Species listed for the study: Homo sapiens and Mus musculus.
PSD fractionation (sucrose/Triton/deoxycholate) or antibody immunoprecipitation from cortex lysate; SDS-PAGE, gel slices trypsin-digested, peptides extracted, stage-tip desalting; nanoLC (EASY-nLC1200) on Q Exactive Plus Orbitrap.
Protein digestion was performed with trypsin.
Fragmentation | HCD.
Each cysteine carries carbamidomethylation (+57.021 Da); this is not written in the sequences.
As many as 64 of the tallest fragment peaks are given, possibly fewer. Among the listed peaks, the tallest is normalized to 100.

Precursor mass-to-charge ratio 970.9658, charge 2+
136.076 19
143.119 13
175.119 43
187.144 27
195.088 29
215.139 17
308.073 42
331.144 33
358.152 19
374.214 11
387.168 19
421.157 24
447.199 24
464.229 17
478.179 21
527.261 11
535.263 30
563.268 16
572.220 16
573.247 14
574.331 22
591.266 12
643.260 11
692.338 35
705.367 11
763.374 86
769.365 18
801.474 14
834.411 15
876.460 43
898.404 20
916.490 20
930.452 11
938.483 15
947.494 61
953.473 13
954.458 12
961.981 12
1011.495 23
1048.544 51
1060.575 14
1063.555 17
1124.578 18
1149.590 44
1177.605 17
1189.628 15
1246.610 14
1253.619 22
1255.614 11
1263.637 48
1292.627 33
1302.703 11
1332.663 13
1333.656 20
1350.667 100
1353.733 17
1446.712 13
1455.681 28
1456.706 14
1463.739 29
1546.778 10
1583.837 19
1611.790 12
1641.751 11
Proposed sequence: AVCM[Oxidation]LSNTTAIVEAW[Dioxidation]AR
P(correct): 90%
PTMs: oxidation on M4 and dioxidation on W15; Chemical formula: C81H133N23O28S2; Mass error: +2.0 ppm; Matched intensity: 55%; Backbone bonds with an ion: 12 of 16; From protein: Tubulin alpha chain-like 3 (Tubal3, Q3UX10); Location: 381-397; Precursor neutral mass: 1939.917 Da; Order not fixed by the main ion series: A1-C3, V12-E13, W15-A16
Peak identities:
y12: 1350.667
y6: 763.374
y8: 947.494
y9: 1048.544
y11: 1263.637
y10: 1149.590
y1: 175.119
y7: 876.460
internal-CM[Oxidation]: 308.073
b3: 331.144
y4: 535.263
y13: 1463.739
internal-CM[Oxidation]L: 421.157
y3-NH3: 447.199
b4: 478.179
y12-H2O isotope: 1333.656
y3: 464.229
a5: 563.268
y11-NH3: 1246.610
y13-NH3: 1446.712
y12-H2O: 1332.663
a2: 143.119
b5: 591.266
b5-CH4SO: 527.261
y14-CH4SO: 1546.778